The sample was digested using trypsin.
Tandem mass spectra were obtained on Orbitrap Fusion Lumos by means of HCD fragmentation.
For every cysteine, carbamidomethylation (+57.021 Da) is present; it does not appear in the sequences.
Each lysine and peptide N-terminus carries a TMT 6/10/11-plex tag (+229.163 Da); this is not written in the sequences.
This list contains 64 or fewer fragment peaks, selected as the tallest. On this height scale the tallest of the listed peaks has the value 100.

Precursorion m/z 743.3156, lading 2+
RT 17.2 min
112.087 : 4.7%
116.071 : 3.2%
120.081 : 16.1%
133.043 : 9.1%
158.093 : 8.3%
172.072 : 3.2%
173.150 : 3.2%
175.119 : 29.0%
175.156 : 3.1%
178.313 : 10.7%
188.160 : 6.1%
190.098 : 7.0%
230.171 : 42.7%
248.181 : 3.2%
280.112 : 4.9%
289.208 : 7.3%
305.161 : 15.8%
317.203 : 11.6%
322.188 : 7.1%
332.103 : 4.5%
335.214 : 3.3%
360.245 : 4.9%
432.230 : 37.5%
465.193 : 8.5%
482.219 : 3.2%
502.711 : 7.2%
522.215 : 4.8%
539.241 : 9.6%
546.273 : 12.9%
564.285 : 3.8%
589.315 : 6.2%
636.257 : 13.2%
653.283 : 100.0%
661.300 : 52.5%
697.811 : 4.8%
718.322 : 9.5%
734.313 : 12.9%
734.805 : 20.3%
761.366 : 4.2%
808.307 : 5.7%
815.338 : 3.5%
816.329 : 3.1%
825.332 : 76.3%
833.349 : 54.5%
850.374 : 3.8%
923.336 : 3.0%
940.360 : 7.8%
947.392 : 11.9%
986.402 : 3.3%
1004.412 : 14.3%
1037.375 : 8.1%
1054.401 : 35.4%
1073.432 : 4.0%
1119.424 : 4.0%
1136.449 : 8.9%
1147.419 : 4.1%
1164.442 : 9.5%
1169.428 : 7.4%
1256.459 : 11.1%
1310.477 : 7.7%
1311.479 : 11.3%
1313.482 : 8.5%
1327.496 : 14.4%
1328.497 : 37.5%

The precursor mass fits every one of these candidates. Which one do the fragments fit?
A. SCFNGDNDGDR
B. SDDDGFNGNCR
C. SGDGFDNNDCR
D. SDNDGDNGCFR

Choose D, SDNDGDNGCFR. Matched b and y ions: 3 for A, 5 for B, 5 for C and 18 for D.

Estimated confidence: 0.99
Peak assignments: 653.283: y5, 825.332: y7, 833.349: b6, 661.300: b4, 230.171: tag ion, 432.230: b2, 1054.401: y9, 175.119: y1, 734.805: prec-NH3++, 120.081: imm(F), 305.161: y2-NH3, 1004.412: b8, 636.257: y5-NH3, 546.273: b3, 734.313: prec-H2O++, 947.392: b7, 317.203: b1, 539.241: y4, 718.322: b5, 1164.442: b9, 133.043: imm(C(cam)), 1136.449: a9, 465.193: y3-NH3, 158.093: y1-NH3, 1037.375: y9-NH3, 940.360: y8, 1169.428: y10, 289.208: a1, 322.188: y2, 808.307: y7-NH3, 522.215: y4-NH3, 112.087: imm(R-NH3), 332.103: int(NGC), 1147.419: b9-NH3, 815.338: b6-H2O, 986.402: b8-H2O, 482.219: y3, 172.072: int(NG), 816.329: b6-NH3, 923.336: y8-NH3